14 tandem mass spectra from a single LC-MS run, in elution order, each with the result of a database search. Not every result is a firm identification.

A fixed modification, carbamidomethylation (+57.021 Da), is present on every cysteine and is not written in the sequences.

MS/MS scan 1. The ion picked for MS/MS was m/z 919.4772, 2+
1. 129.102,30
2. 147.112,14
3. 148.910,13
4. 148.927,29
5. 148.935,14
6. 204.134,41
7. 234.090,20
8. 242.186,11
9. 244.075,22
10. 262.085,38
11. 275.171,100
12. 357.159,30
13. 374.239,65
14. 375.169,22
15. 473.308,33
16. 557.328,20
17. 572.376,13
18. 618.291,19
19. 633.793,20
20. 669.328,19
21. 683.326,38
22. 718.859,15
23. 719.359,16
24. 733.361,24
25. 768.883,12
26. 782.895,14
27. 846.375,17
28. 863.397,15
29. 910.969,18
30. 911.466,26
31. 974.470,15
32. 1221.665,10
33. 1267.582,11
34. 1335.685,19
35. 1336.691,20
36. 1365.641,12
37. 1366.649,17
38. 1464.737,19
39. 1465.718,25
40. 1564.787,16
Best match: [Carbamyl]-MSIKDNNKYEVVVAGK
Chance of being right: 0.60
Other possibilities: none found
Identified fragments: 129.102 y1-H2O, 147.112 y1, 204.134 y2, 234.090 a2, 242.186 internal IK, 244.075 b2-H2O, 262.085 b2, 275.171 y3, 357.159 b3-H2O, 374.239 y4, 375.169 b3, 473.308 y5, 572.376 y6, 618.291 b5, 633.793 b10²⁺, 683.326 b11²⁺, 846.375 b7, 910.969 precursor-NH3²⁺, 911.466 precursor-NH3²⁺ isotope, 974.470 b8, 1335.685 y12, 1336.691 y12 isotope, 1365.641 b11, 1366.649 b11 isotope

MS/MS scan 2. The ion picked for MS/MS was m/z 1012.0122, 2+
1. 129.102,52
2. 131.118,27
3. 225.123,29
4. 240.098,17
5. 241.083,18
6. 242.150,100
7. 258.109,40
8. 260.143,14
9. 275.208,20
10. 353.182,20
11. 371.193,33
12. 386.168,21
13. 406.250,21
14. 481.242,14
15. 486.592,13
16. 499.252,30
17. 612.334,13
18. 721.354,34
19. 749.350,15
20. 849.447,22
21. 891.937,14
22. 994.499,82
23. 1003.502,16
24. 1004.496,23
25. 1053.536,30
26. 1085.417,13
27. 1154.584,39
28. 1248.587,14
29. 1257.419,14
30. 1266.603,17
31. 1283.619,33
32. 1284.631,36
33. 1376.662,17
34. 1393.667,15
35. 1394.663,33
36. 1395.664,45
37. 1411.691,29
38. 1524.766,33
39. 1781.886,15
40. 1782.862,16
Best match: LQQ[Deamidated]QLQETGFKGEEMKK
Chance of being right: 0.98
Other possibilities: none found
Monoisotopic mass: 2022.0092 Da
Cleavages seen: 11 of 16
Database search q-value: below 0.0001
Residues the ladder does not order: L1-Q2, G9-F10, G12-E14
Identified fragments: 129.102 y1-H2O, 225.123 b2-NH3, 242.150 b2, 258.109 internal QQ[Deamidated], 260.143 internal MK, 275.208 y2, 353.182 b3-H2O, 371.193 b3, 386.168 internal QQ[Deamidated]Q, 406.250 y3, 481.242 b4-H2O, 499.252 b4, 612.334 b5, 721.354 y6, 849.447 y7, 1003.502 precursor-NH3²⁺, 1053.536 y9, 1154.584 y10, 1266.603 y11-NH3, 1283.619 y11, 1284.631 y11 isotope, 1393.667 y12-H2O, 1394.663 y12-NH3, 1395.664 y12-NH3 isotope, 1411.691 y12, 1524.766 y13, 1781.886 y15

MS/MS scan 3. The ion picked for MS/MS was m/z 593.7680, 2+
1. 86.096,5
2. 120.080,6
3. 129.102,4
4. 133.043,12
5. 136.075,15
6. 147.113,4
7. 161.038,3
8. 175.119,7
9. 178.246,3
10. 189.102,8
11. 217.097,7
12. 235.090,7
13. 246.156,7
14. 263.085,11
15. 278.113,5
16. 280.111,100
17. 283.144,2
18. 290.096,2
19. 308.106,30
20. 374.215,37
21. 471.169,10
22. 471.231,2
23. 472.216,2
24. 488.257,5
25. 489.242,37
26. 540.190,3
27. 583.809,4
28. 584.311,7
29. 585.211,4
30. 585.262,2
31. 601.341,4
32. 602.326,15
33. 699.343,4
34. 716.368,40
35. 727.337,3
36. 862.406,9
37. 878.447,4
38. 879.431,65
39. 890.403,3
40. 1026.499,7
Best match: CFYNIN[Deamidated]QAR
Chance of being right: 0.95
Other possibilities: none found
Monoisotopic mass: 1185.5237 Da
Cleavages seen: 8 of 8
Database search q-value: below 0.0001
Residues the ladder does not order: none
Identified fragments: 86.096 immonium L/I, 120.080 immonium F, 133.043 a1, 136.075 immonium Y, 175.119 y1, 246.156 y2, 278.113 internal YN, 280.111 a2, 290.096 b2-H2O, 308.106 b2, 374.215 y3, 471.169 b3, 471.231 y4-H2O, 472.216 y4-NH3, 489.242 y4, 585.211 b4, 602.326 y5, 699.343 y6-NH3, 716.368 y6, 862.406 y7-NH3, 879.431 y7, 1026.499 y8

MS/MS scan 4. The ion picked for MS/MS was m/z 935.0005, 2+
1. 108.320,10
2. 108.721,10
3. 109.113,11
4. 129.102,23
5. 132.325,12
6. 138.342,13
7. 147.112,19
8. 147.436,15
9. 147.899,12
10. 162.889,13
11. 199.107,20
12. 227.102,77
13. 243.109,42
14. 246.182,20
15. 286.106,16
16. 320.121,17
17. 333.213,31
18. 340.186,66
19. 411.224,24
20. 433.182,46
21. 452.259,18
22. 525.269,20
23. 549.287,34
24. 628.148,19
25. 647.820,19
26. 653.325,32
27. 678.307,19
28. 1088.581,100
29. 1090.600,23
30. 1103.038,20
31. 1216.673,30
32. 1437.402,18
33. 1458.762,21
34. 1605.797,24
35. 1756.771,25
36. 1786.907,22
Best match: [Delta:H(2)C(2)]-EALANQKPVETISESVK
Chance of being right: 0.90
Other possibilities: none found
Monoisotopic mass: 1867.9891 Da
Cleavages seen: 10 of 16
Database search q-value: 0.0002
Residues the ladder does not order: E1-A2, P8-I12, S13-E14
Identified fragments: 129.102 y1-H2O, 147.112 y1, 199.107 a2, 227.102 b2, 243.109 internal NQ, 246.182 y2, 333.213 y3, 340.186 b3, 411.224 b4, 525.269 b5, 549.287 y5, 653.325 b6, 1088.581 y10, 1216.673 y11, 1605.797 b15-H2O

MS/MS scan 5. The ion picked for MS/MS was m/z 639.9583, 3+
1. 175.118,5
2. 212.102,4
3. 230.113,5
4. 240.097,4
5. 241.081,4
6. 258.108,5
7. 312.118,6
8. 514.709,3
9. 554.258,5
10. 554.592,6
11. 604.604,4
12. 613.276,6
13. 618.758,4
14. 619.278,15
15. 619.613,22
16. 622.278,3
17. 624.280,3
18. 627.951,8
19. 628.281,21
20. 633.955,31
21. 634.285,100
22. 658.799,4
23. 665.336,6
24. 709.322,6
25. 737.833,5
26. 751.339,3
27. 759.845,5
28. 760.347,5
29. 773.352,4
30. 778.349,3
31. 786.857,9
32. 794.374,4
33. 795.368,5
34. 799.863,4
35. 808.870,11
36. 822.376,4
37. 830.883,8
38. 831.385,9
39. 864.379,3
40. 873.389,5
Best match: QEAATTALSNVEAQYQR, carrying a calcium ion in place of two protons (+37.947 Da) at an undetermined site
Chance of being right: 0.40
Other possibilities: none found
Identified fragments: 175.118 y1, 230.113 a2, 240.097 b2-H2O, 241.081 b2-NH3, 258.108 b2, 312.118 b3-NH3, 514.709 y8-NH3²⁺, 554.258 y15³⁺, 554.592 y15³⁺ isotope, 633.955 precursor-H2O³⁺, 634.285 precursor-NH3³⁺, 658.799 y11²⁺, 665.336 y5, 709.322 y12²⁺, 751.339 y13-NH3²⁺, 759.845 y13²⁺, 760.347 y13²⁺ isotope, 786.857 y14-NH3²⁺, 795.368 y14²⁺, 822.376 y15-NH3²⁺, 830.883 y15²⁺, 831.385 y15²⁺ isotope

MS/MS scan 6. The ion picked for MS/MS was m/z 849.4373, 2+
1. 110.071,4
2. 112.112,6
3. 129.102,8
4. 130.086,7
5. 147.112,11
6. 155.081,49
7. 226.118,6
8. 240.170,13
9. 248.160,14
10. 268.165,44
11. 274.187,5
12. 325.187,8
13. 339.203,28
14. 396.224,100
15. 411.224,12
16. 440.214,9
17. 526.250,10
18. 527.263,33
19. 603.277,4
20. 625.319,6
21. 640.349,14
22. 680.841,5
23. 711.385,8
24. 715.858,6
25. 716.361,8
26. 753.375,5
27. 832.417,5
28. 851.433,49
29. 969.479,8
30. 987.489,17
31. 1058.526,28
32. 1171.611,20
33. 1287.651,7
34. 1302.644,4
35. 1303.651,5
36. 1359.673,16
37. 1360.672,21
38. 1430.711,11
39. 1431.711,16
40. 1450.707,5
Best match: [Delta:H(2)C(2)]-AGIAGMIAHPQVDYTK
Chance of being right: 0.90
Other possibilities: none found
Monoisotopic mass: 1696.8607 Da
Cleavages seen: 13 of 15
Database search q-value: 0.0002
Residues the ladder does not order: A1-G2, H9-P10
Identified fragments: 110.071 immonium H, 129.102 y1-H2O, 130.086 y1-NH3, 147.112 y1, 155.081 b2, 226.118 internal PQ, 240.170 a3, 248.160 y2, 268.165 b3, 325.187 internal PQV, 339.203 b4, 396.224 b5, 411.224 y3, 440.214 internal PQVD, 526.250 y4, 527.263 b6, 603.277 internal PQVDY, 625.319 y5, 640.349 b7, 711.385 b8, 715.858 y13²⁺, 716.361 y13²⁺ isotope, 753.375 y6, 832.417 y7-H2O, 969.479 y8-H2O, 987.489 y8, 1058.526 y9, 1171.611 y10, 1287.651 b13, 1302.644 y11, 1303.651 y11 isotope, 1359.673 y12, 1360.672 y12 isotope, 1430.711 y13, 1431.711 y13 isotope, 1450.707 b14

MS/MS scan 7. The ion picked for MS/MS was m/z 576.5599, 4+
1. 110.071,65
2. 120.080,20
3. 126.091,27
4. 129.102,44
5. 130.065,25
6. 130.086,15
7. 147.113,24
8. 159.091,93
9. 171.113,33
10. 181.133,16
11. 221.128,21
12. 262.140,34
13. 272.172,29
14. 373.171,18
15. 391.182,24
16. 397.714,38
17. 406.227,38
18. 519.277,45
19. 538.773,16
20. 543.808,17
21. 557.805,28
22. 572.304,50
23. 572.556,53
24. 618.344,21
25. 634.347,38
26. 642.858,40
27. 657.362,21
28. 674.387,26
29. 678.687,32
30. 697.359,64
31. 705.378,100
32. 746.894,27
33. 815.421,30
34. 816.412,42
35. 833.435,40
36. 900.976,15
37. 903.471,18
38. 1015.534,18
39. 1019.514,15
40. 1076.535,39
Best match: [Acetyl]-KVSFVAHVGFLGWQSVKEDK
Chance of being right: 0.90
Other possibilities: none found
Monoisotopic mass: 2302.2110 Da
Cleavages seen: 15 of 19
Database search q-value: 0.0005
Residues the ladder does not order: S3-A6, G9-F10
Identified fragments: 110.071 immonium H, 120.080 immonium F, 129.102 y1-H2O, 130.086 y1-NH3, 147.113 y1, 159.091 immonium W, 171.113 b1, 262.140 y2, 373.171 y3-H2O, 391.182 y3, 397.714 b7-NH3²⁺, 406.227 b7²⁺, 519.277 y4, 538.773 y9²⁺, 557.805 b10²⁺, 572.304 precursor-NH3⁴⁺, 572.556 precursor-NH3⁴⁺ isotope, 618.344 y5, 634.347 b12-NH3²⁺, 642.858 b12²⁺, 657.362 b6-NH3, 674.387 b6, 678.687 y18³⁺, 697.359 y12²⁺, 705.378 y6, 746.894 y13²⁺, 815.421 y14²⁺, 816.412 y7-NH3, 833.435 y7, 1019.514 y8, 1076.535 y9

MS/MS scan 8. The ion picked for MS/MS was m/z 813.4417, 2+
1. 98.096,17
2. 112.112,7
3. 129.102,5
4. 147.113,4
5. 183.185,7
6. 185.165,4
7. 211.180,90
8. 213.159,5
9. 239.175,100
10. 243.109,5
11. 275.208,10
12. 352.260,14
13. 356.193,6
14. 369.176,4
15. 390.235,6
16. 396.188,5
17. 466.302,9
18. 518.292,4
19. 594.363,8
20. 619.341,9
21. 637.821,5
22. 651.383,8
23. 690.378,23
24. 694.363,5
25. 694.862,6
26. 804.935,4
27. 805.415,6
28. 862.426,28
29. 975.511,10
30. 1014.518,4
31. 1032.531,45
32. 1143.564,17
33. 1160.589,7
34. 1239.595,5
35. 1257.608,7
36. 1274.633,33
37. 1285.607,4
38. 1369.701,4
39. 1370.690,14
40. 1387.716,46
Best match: [Delta:H(2)C(2)]-IVINQGLGDATQDKK
Chance of being right: 0.85
Other possibilities: none found
Monoisotopic mass: 1624.8784 Da
Cleavages seen: 12 of 14
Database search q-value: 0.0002
Residues the ladder does not order: I1-V2, G8-D9
Identified fragments: 112.112 a1, 129.102 y1-H2O, 147.113 y1, 185.165 internal VI-CO, 211.180 a2, 213.159 internal VI, 239.175 b2, 243.109 internal NQ, 275.208 y2, 352.260 b3, 356.193 internal INQ, 390.235 y3, 466.302 b4, 518.292 y4, 594.363 b5, 619.341 y5, 637.821 y12²⁺, 651.383 b6, 690.378 y6, 694.363 y13²⁺, 694.862 y13²⁺ isotope, 804.935 precursor-NH3²⁺, 862.426 y8, 975.511 y9, 1014.518 y10-H2O, 1032.531 y10, 1143.564 y11-NH3, 1160.589 y11, 1257.608 y12-NH3, 1274.633 y12, 1369.701 y13-H2O, 1370.690 y13-NH3, 1387.716 y13

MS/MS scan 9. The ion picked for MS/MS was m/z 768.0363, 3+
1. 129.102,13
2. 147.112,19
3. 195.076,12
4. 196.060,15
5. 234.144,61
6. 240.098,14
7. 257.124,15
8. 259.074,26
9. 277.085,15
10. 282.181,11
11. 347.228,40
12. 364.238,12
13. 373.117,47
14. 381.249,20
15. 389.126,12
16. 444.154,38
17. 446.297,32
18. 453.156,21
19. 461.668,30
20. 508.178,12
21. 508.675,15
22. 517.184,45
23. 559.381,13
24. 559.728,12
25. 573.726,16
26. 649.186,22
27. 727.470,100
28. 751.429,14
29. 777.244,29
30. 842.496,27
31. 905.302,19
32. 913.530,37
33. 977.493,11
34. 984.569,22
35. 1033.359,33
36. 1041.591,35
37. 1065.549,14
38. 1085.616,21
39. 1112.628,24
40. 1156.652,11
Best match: EM[Oxidation]NAYQQQLATAADPALVISK plus an aluminium ion in place of three protons (+23.958 Da), site not determined
Chance of being right: 0.90
Other possibilities: none found
Identified fragments: 129.102 y1-H2O, 147.112 y1, 234.144 y2, 257.124 internal QQ, 282.181 internal PAL, 347.228 y3, 364.238 y7²⁺, 381.249 internal PALV, 446.297 y4, 559.381 y5, 649.186 b5, 727.470 y7, 777.244 b6, 842.496 y8, 905.302 b7, 913.530 y9, 984.569 y10, 1033.359 b8, 1085.616 y11, 1156.652 y12

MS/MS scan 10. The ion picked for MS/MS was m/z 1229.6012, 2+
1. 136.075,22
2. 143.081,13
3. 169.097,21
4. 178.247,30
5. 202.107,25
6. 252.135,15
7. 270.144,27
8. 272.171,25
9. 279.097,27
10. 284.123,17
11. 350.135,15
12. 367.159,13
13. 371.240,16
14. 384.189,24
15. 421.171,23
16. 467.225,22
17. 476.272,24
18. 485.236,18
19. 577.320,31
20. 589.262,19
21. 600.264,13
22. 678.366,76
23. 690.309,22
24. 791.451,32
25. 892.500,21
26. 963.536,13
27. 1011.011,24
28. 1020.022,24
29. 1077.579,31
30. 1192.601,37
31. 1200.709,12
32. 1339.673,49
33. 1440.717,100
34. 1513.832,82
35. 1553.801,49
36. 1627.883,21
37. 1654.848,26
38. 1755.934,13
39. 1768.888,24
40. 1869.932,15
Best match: not identified

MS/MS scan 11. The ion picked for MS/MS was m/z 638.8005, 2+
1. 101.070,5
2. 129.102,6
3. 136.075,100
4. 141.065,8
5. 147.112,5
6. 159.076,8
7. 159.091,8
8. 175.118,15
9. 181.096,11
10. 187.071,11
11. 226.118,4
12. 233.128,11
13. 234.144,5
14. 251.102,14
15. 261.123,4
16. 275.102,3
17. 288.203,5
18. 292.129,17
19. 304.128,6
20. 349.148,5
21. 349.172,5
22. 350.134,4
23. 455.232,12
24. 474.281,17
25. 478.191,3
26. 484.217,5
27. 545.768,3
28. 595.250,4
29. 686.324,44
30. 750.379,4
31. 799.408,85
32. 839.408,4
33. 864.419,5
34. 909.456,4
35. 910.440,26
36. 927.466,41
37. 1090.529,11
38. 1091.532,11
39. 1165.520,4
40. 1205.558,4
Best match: ADYQIN[Ammonia-loss]DWLR
Chance of being right: 0.75
Other possibilities: none found
Identified fragments: 101.070 immonium Q, 136.075 immonium Y, 159.076 a2, 159.091 immonium W, 175.118 y1, 187.071 b2, 288.203 y2, 292.129 internal YQ, 350.134 b3, 455.232 y7-H2O²⁺, 474.281 y3, 478.191 b4, 545.768 y8²⁺, 686.324 y5, 799.408 y6, 909.456 y7-H2O, 910.440 y7-NH3, 927.466 y7, 1090.529 y8, 1091.532 y8 isotope, 1205.558 y9

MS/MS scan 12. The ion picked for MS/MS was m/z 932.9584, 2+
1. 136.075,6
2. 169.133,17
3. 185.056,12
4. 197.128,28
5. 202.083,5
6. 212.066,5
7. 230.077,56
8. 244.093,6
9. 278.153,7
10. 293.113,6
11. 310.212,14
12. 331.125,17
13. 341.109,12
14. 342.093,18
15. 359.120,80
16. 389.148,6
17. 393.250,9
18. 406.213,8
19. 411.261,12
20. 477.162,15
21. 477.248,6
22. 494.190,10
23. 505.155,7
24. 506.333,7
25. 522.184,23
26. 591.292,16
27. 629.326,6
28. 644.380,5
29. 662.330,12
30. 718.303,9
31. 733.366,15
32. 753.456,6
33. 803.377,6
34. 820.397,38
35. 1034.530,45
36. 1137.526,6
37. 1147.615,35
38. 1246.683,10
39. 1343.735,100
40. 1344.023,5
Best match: NN[Deamidated]EYPVITISAANAQMK
Chance of being right: 0.85
Other possibilities: N[Deamidated]NEYPVITISAANAQMK (confidence 0.15)
Monoisotopic mass: 1863.9037 Da
Cleavages seen: 13 of 16
Residues the ladder does not order: N1-N2, T8-I9, M16-K17
Identified fragments for the first candidate: 136.075 immonium Y, 169.133 internal PV-CO, 197.128 internal PV, 202.083 a2, 212.066 b2-H2O, 230.077 b2, 278.153 y2, 293.113 internal EY, 310.212 internal PVI, 331.125 a3, 341.109 b3-H2O, 342.093 b3-NH3, 359.120 b3, 406.213 y3, 411.261 internal PVIT, 477.248 y4, 494.190 a4, 505.155 b4-NH3, 522.184 b4, 591.292 y5, 662.330 y6, 718.303 b6, 733.366 y7, 803.377 y8-NH3, 820.397 y8, 1034.530 y10, 1147.615 y11, 1246.683 y12, 1343.735 y13

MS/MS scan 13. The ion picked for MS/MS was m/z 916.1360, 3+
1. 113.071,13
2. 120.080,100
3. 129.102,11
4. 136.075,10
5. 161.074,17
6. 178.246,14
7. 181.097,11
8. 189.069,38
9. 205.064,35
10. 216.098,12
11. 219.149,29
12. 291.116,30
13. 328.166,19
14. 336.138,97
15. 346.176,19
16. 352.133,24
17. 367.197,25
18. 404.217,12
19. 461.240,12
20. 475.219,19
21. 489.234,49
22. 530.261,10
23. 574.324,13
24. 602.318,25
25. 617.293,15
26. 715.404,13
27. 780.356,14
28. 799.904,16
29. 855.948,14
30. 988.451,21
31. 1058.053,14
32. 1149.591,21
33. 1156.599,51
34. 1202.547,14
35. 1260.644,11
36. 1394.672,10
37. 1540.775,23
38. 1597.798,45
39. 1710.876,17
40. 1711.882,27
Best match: GMFVPTFE[Methyl]IIGPIKVDHAYSYYGK
Chance of being right: 0.85
Other possibilities: none found
Monoisotopic mass: 2745.3876 Da
Cleavages seen: 12 of 23
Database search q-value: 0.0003
Residues the ladder does not order: G1-M2, P5-I9, P12-K14, V15-D16, H17-A18, Y22-K24
Identified fragments: 120.080 immonium F, 129.102 y1-H2O, 136.075 immonium Y, 161.074 a2, 189.069 b2, 328.166 internal PTF-H2O, 336.138 b3, 346.176 internal PTF, 367.197 y3, 404.217 internal FE[Methyl]I, 489.234 internal PTFE[Methyl], 530.261 y4, 602.318 internal PTFE[Methyl]I, 617.293 y5, 715.404 internal PTFE[Methyl]II, 780.356 y6, 855.948 y15²⁺, 988.451 y8, 1149.591 b10, 1156.599 y20²⁺, 1202.547 y10, 1540.775 y13, 1597.798 y14, 1710.876 y15, 1711.882 y15 isotope

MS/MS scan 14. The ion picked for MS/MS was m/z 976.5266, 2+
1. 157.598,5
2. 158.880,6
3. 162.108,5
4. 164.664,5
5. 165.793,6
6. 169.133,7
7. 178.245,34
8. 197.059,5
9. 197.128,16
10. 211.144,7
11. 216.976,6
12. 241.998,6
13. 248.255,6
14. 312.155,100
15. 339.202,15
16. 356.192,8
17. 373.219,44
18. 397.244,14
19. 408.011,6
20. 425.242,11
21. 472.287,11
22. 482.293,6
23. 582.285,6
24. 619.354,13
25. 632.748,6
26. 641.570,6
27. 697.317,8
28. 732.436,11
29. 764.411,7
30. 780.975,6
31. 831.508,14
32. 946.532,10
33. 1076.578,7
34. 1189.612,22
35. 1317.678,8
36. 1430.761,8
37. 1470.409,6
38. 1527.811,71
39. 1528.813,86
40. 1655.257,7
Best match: [Delta:H(2)C(2)]-VADIPLQNEDVLFVPTR
Chance of being right: 0.85
Other possibilities: none found
Monoisotopic mass: 1951.0415 Da
Cleavages seen: 12 of 16
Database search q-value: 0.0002
Residues the ladder does not order: V1-A2, N8-E9, P15-R17
Identified fragments: 169.133 a2, 197.128 b2, 211.144 internal IP, 312.155 b3, 339.202 internal PLQ, 356.192 y3-NH3, 373.219 y3, 397.244 a4, 425.242 b4, 472.287 y4, 582.285 internal PLQNE, 619.354 y5, 697.317 internal PLQNED, 732.436 y6, 764.411 y13²⁺, 831.508 y7, 946.532 y8, 1189.612 y10, 1317.678 y11, 1430.761 y12, 1527.811 y13, 1528.813 y13 isotope

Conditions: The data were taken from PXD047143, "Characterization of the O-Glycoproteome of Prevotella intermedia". Sampled organism(s): Prevotella intermedia ATCC 25611 = DSM 20706. The sample: strain: ATCC 25611. Digestion: trypsin. Run on Orbitrap Fusion Lumos.